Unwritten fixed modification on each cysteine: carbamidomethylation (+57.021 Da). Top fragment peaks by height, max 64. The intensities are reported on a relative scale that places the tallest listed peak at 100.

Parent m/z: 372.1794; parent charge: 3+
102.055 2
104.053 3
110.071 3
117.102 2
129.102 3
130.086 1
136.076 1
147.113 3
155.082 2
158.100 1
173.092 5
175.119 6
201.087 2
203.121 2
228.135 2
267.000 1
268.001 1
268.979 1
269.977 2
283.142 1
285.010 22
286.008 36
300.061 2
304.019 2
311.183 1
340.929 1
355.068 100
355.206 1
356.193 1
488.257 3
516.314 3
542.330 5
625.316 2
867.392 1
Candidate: MVQMHANQR
Probability: 0.90
Elemental formula: C44H75N17O13S2
Precursor mass error: -0.7 ppm
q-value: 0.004
Neutral mass: 1113.516 Da
Interpreted peaks:
imm(M): 104.05
imm(H): 110.07
y(1): 175.12
a(2): 203.12
y(4): 488.26
y(5): 625.32
y(7)-17: 867.39

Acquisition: The digesting enzyme was trypsin. The instrument used was Orbitrap Fusion. Peaks come from MaxQuant's processed lists, in which most multiply charged fragments are given as 1+.